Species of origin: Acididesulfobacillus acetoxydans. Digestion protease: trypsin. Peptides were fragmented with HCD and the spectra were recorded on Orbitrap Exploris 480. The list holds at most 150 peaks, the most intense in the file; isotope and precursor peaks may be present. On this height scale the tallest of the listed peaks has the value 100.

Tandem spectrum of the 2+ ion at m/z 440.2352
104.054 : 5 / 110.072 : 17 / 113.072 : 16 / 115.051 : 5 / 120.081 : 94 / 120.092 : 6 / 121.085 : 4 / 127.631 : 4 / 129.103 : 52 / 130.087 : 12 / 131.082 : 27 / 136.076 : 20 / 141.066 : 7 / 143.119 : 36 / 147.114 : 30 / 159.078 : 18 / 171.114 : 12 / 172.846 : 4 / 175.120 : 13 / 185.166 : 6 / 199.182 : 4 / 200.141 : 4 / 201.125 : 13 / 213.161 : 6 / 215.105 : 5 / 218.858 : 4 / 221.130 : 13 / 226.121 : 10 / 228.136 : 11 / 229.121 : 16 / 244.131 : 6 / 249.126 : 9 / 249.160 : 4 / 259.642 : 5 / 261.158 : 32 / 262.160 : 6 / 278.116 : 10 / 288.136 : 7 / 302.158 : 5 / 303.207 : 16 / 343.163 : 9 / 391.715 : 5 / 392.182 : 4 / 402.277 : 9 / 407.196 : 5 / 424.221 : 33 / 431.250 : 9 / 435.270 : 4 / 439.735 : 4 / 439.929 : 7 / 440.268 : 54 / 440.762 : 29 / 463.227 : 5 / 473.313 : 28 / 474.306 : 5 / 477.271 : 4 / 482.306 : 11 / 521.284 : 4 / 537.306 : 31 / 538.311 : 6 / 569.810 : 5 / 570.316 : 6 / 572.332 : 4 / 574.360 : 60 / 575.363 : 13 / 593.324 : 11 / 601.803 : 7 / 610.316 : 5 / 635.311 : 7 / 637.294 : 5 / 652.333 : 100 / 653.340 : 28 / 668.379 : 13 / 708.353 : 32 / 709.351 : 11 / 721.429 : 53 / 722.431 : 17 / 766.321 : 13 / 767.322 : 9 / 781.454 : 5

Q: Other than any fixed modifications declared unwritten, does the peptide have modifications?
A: None.

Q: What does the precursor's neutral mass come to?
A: Neutral mass: 878.456 Da; formula: (m/z − 1.00728) × 2.

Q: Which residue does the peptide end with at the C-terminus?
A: Lysine, i.e. K.

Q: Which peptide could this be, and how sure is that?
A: GGIDLYNK
Conf.: 0.99
Runners-up: none found

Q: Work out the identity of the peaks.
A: 115.051 b2, 129.103 y1-H2O, 130.087 y1-NH3, 136.076 immonium Y, 147.114 y1, 200.141 a3, 228.136 b3, 244.131 y2-NH3, 261.158 y2, 262.160 y2+i, 343.163 b4, 392.182 int(DLY), 407.196 y3-NH3, 424.221 y3, 537.306 y4, 538.311 y4+i, 635.311 y5-NH3, 652.333 y5, 653.340 y5+i
Probable co-eluting peptide: GTFTAVGVK (2+), giving 159.078 b2, 303.207 y3, 473.313 y5, 574.360 y6, 721.429 y7